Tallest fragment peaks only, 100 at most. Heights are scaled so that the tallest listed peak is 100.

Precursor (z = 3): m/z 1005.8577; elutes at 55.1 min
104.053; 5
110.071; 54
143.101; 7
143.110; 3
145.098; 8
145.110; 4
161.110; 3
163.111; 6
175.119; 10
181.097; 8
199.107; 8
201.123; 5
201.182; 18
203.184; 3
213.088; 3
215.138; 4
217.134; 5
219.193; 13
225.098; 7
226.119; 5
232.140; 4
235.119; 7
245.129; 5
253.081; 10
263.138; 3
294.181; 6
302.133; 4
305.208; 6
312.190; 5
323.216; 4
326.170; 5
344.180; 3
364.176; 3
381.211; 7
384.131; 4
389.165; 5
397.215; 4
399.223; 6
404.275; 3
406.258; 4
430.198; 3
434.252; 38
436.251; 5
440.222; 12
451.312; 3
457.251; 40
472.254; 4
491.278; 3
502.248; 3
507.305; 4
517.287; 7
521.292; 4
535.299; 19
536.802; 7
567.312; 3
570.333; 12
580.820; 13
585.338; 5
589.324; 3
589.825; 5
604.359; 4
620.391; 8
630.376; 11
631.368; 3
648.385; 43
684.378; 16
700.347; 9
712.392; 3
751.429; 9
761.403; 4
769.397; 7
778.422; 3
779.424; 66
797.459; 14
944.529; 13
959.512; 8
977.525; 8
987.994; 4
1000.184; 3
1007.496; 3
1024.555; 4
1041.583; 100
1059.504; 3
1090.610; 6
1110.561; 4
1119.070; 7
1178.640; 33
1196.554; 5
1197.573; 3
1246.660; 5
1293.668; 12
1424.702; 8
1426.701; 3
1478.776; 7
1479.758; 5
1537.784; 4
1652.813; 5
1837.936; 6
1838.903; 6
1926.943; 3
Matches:
  [iTRAQ8plex]-ETLMPTLSSVDLMDHPFLNLPQGR	99%
Modifications: an iTRAQ 8-plex tag on the N-terminus
Chemical formula: C126[13C]7H215N34[15N]O40S2
Calculated mass: 3014.5512 Da
Precursor mass error: +0.0 ppm
Share of listed intensity explained: 77%
Backbone bonds with an ion: 20 of 23
From protein: Putative cysteine proteinase (C7M84_013855, A0A3R7QHX6)
Taxon: Penaeus vannamei
Measured neutral mass: 3014.551 Da
Peak assignments: 1041.583: y9 | 779.424: b4 | 110.071: H immonium | 648.385: b3 | 457.251: y4 | 434.252: b1 | 1178.640: y10 | 535.299: b2 | 684.378: y6 | 797.459: y7 | 944.529: y8 | 570.333: y5 | 1293.668: y11 | 440.222: y4-NH3 | 630.376: b3-H2O | 175.119: y1 | 751.429: a4 | 181.097: internal PT-H2O | 199.107: internal PT | 620.391: a3 | 1424.702: y12 | 977.525: b6 | 959.512: b6-H2O | 235.119: internal HP | 1119.070: y20++ | 1478.776: b11 | 517.287: b2-H2O | 769.397: y13++ | 399.223: internal PTLS | 294.181: internal PTL-H2O | 1090.610: b7 | 1838.903: y16 | 1837.936: b14 | 217.134: internal LM-CO | 312.190: internal PTL | 1652.813: y14 | 201.123: internal LS | 245.129: internal LM | 585.338: internal PFLNL | 389.165: internal SSVD | 1246.660: b9-H2O | 226.119: internal PQ | 589.825: y10++ | 104.053: M immonium | 1024.555: y9-NH3 | 215.138: internal TL | 302.133: internal SVD | 521.292: y9++ | 1537.784: y13 | 1110.561: y20-NH3++ | 384.131: internal MDH | 406.258: a1 | 507.305: a2 | 232.140: y2 | 472.254: internal PFLN | 987.994: b15++ | 761.403: b4-H2O | 1000.184: prec-NH3+++

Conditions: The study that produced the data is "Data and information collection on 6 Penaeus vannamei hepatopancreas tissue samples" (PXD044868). Derived from Penaeus vannamei. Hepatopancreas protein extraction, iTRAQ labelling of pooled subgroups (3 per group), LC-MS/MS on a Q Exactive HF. Conditions of this sample: material: hepatopancreas; treatment: white spot syndrome virus infection; time: 12 h post infection. The proteins had been digested by trypsin. MS instrument: Q Exactive HF.